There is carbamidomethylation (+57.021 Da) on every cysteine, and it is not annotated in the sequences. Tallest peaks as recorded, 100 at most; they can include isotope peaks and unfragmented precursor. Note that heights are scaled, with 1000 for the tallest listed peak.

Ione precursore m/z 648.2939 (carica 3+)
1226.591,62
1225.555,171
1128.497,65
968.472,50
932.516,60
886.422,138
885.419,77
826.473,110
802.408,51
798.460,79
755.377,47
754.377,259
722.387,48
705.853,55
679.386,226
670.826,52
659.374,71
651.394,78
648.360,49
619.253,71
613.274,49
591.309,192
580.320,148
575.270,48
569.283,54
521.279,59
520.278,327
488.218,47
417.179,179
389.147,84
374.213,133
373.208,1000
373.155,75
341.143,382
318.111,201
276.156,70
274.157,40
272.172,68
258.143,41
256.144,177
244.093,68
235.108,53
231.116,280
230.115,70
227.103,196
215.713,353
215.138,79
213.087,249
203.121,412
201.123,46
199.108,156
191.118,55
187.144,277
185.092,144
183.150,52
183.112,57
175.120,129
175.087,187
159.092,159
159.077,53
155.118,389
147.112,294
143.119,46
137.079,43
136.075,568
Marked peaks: 147.112 is y1+ | 276.156 is y2+ | 373.208 is y3+ | 520.278 is y4+ | 591.309 is y5+ | 754.377 is y6+ | 885.419 is y7+ | 1128.497 is y9+ | 1225.555 is y10+ | 613.274 is y10++ | 231.116 is b2+ | 417.179 is b4+ | 619.253 is b5+ | 258.143 is y2-H2O+ | 203.121 is a2+ | 274.157 is a3+ | 185.092 is int PD-CO | 199.108 is int PE-CO | 213.087 is int PD | 227.103 is int PE | 235.108 is int YA | 244.093 is int DQ | 318.111 is int MAD | 341.143 is int PDQ | 389.147 is int ADW[+15.9949] | 136.075 is immonium Y | 159.092 is immonium W | 137.079 is immonium Y iso1 | 374.213 is y3+ iso1 | 521.279 is y4+ iso1 | 755.377 is y6+ iso1
Proposed peptide: VMADW[+15.9949]VPDQMYAFPEK 0.55; else VM[+15.9949]ADWVPDQMYAFPEK 0.40
Taxon: Streptococcus mutans; Measured neutral mass: 1941.860 Da

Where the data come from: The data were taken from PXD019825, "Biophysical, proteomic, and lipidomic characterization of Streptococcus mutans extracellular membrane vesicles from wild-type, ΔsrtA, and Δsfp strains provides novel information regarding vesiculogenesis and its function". Taxonomy: Streptococcus mutans serotype C. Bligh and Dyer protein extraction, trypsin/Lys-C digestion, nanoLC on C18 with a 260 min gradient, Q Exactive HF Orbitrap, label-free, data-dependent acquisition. Conditions of this sample: material: cytoplasmic membrane; medium: Terleckyj defined medium; genotype: srtA deletion. Digestion was done with trypsin. The instrument was Q Exactive HF.